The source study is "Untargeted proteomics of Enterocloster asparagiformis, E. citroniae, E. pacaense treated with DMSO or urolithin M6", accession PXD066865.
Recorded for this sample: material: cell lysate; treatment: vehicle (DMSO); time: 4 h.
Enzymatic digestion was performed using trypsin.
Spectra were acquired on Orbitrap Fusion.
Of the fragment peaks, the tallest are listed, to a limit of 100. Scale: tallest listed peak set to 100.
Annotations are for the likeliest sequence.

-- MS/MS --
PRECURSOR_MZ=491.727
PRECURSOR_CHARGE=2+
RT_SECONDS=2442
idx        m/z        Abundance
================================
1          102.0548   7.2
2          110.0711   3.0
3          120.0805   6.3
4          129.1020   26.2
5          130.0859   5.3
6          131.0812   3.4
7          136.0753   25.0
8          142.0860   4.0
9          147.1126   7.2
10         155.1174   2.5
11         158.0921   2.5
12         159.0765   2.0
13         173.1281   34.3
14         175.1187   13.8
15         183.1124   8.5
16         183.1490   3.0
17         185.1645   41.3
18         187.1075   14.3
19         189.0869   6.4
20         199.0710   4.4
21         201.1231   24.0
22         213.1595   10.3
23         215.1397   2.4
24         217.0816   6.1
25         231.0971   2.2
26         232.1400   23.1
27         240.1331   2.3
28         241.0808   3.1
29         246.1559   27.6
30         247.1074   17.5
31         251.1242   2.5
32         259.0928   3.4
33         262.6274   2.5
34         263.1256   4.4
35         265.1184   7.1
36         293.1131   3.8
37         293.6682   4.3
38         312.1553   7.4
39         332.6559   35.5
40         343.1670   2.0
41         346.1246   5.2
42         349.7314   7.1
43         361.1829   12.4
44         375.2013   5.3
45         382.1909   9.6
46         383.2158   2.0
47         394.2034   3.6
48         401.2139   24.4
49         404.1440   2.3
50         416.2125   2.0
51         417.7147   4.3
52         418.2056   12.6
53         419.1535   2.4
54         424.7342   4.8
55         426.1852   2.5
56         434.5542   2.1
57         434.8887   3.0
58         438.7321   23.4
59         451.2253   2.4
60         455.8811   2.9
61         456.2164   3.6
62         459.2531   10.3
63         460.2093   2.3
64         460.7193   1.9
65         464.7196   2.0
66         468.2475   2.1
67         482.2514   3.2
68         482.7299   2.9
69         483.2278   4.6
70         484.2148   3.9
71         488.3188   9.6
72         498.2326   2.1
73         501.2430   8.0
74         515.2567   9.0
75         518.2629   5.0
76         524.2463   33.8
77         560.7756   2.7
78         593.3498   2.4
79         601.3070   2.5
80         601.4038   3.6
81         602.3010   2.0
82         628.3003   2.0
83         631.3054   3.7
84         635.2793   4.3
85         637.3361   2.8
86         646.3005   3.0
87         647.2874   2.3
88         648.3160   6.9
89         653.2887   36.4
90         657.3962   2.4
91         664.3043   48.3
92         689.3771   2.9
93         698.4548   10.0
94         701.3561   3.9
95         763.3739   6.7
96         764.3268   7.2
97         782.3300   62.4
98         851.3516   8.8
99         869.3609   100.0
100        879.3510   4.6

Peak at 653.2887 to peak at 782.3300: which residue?
Gap 129.0413: glutamate (E), residue mass 129.0426.

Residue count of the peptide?
8 residues.

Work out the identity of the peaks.
102.05 [immonium E], 136.08 [immonium Y], 158.09 [y1-NH3], 173.13 [a2], 175.12 [y1], 183.11 [b2-H2O], 189.09 [SE-CO internal], 199.07 [SE-H2O internal], 201.12 [b2], 217.08 [SE internal], 231.10 [EE-CO internal], 232.14 [y2], 241.08 [EE-H2O internal], 259.09 [EE internal], 262.63 [y4++], 265.12 [EY-CO internal], 293.11 [EY internal], 312.16 [b3-H2O], 346.12 [SEE internal], 361.18 [y3], 524.25 [y4], 635.28 [y5-H2O], 653.29 [y5], 764.33 [y6-H2O], 782.33 [y6], 851.35 [y7-H2O], 869.36 [y7]

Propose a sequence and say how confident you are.
#1 ISEEYEGR (firm)